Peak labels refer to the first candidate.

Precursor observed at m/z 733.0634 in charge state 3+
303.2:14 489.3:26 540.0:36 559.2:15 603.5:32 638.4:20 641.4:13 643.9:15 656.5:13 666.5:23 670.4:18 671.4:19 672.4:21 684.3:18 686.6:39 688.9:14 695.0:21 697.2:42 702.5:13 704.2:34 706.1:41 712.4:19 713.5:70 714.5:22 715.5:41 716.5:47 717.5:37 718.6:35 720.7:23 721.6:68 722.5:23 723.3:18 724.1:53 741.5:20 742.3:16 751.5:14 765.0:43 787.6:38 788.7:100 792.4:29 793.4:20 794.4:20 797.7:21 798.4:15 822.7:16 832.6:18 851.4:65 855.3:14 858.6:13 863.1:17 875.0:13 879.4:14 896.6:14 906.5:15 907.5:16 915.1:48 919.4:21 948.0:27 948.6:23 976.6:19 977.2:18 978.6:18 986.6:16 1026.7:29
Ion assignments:
- 303.2: y3
- 489.3: y4
- 603.5: y5
- 716.5: y6
- 787.6: y7
- 858.6: y8
- 641.4: b6
- 670.4: b13^2
- 706.1: b14^2
- 741.5: b15^2
- 855.3: b17^2
- 948.0: b18^2
- 976.6: b19^2
- 907.5: b9-H2O
- 978.6: y19^2 or b10-H2O
Possible peptides:
1. QLLNTAVANAVDEAALNWGVK (confidence 0.90)
PTMs: none | Monoisotopic mass: 2196.1539 Da | Error: +6.6 ppm | Backbone bonds with an ion: 8 of 20 | Measured neutral mass: 2196.168 Da | Residues the ladder does not order: Q1-A6, V7-E13, V20-K21

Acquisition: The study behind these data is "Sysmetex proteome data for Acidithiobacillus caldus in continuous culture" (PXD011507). Origin (species): Acidithiobacillus caldus. Sample details: strain: DSM 8584; genome: GCF_000175575.2; setting: axenic continuous culture, 38 °C; medium: Mackintosh basal salt medium with 5 mM potassium tetrathionate, pH 2.0. enzyme=trypsin. Acquisition: CID on LTQ Orbitrap Elite. Fragment masses are of low resolution, good to about 0.5 m/z.